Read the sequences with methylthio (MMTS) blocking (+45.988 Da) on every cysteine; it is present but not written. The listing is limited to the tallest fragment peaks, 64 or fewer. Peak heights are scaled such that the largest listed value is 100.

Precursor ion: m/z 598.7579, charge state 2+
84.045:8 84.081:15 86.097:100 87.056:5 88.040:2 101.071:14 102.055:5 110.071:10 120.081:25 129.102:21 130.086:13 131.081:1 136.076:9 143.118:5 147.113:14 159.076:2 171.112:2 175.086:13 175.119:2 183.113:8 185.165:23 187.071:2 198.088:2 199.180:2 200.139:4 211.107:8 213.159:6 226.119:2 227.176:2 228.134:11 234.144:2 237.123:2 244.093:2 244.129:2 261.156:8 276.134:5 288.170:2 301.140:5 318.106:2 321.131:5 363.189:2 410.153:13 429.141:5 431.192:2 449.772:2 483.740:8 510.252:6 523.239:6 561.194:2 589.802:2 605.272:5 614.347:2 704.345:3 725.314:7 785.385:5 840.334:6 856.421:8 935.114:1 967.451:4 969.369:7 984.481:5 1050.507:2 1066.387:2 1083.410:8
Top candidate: INEDW(+15.99)LCNK (90%)
PTMs: oxidation on W5
Calculated mass: 1195.5002 Da
Error: +0.9 ppm
Intensity explained: 56%
Backbone bonds with an ion: 8 of 8
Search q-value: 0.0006
Precursor neutral mass: 1195.501 Da
Peaks accounted for: y1 147.113 | y2 261.156 | y3 410.153 | y4 523.239 | y5 725.314 | y6 840.334 | y7 969.369 | y8 1083.410 | b2 228.134 | y1-H2O 129.102 | y1-NH3 130.086 | y2-NH3 244.129 | y8-NH3 1066.387 | b2-NH3 211.107 | a2 200.139 | int. NE 244.093 | int. DW(+15.99) 318.106 | int. DW(+15.99)L 431.192 | int. NEDW(+15.99) 561.194 | imm(E-H2O) 84.045 | imm(K-NH3) 84.081 | imm(L/I) 86.097 | imm(N) 87.056 | imm(D) 88.040 | imm(E) 102.055

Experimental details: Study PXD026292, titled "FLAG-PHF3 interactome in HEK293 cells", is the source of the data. Sampled organism(s): Homo sapiens. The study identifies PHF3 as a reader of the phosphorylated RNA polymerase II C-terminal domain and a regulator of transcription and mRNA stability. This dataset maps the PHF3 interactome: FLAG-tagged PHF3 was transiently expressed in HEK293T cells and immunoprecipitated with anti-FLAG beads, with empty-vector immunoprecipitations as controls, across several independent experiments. Sample conditions: strain: HEK293T; material: cells (anti-FLAG immunoprecipitate); time: 48 h after transfection; extract: glycine eluate, trypsin digest. The digest was prepared with trypsin. Spectra were recorded on Q Exactive using HCD fragmentation.